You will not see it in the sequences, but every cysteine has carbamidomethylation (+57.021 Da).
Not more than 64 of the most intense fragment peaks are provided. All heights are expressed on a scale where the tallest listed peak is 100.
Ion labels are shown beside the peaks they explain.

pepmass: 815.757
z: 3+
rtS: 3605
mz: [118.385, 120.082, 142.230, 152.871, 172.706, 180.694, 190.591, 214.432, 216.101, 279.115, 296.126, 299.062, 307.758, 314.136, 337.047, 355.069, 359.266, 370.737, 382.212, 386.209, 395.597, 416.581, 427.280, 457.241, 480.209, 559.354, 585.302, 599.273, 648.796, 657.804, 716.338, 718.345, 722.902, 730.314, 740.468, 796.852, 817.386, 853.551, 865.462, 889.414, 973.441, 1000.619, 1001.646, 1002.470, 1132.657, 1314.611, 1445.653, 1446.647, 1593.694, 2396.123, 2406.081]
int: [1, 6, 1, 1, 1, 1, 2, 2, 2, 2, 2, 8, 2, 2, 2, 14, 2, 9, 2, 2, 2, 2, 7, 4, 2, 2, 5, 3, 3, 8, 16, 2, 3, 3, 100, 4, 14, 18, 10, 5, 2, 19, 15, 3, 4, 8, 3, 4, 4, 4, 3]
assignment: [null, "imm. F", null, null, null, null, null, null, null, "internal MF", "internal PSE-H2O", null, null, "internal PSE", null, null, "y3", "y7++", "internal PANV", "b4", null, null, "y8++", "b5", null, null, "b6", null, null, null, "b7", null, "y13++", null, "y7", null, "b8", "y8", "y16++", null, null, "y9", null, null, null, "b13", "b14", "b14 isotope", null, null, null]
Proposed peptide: AVSQAQMTPSPSEMFIPANVVLK
Confidence: 0.99
Alternative assignments: none
Mods: none
Theoretical neutral mass: 2444.2444 Da
Source protein: Protein Hikeshi (HIKESHI, Q53FT3)
Species: Homo sapiens
Measured neutral mass: 2444.249 Da
Order taken from the database: A1-Q4, P9-S10, P11-E13, P17-V20, V21-K23

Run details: Organism(s): Homo sapiens. Method used for fragmentation: HCD.